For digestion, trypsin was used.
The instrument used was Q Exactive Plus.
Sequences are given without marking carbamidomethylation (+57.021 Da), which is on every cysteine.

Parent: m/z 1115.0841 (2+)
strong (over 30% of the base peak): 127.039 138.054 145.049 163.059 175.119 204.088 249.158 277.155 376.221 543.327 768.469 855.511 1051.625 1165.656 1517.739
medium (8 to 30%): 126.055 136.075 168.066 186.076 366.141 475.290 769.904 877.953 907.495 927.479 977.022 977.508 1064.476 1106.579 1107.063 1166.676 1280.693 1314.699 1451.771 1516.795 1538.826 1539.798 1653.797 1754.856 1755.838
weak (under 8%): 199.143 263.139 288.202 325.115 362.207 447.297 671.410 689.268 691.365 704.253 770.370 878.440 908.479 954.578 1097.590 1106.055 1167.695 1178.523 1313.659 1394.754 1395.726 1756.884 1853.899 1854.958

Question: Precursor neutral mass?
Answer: Computed: 2228.154 Da. Method: (m/z − 1.00728) × 2.

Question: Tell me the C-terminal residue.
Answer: R (arginine).

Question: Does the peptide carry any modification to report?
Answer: Nope.

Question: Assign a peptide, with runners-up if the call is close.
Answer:
#1 IYVVTDSGNDNPVSPKPGTLR (99%)

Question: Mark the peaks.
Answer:
175.119	y1
288.202	y2
543.327	y5
671.410	y6
768.469	y7
855.511	y8
954.578	y9
1051.625	y10
1165.656	y11
1280.693	y12
1394.754	y13
1451.771	y14
769.904	y15^2
1653.797	y16
1754.856	y17
877.953	y17^2
1853.899	y18
927.479	y18^2
977.022	y19^2
277.155	b2
376.221	b3
475.290	b4
691.365	b6
1064.476	b10
1178.523	b11
249.158	a2
447.297	a4
1106.055	parent-18^2
1106.579	parent-17^2
199.143	internal-VV
263.139	internal-YV
362.207	internal-YVV
136.075	imm. Y

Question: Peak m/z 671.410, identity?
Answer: The ion y6 accounts for m/z 671.410: the last 6 residues (KPGTLR), charge 1+.

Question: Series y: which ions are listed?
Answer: y1, y2, y5, y6, y7, y8, y9, y10, y11, y12, y13, y14, y15, y16, y17, y18 and y19.

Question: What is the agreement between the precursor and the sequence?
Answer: Computed m/z 1115.0791, giving +4.5 ppm error.

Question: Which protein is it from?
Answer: Probable pectate lyase 18 (At4g24780, Q9C5M8), residues 98 to 118 (other genes whose proteins hold it: 2).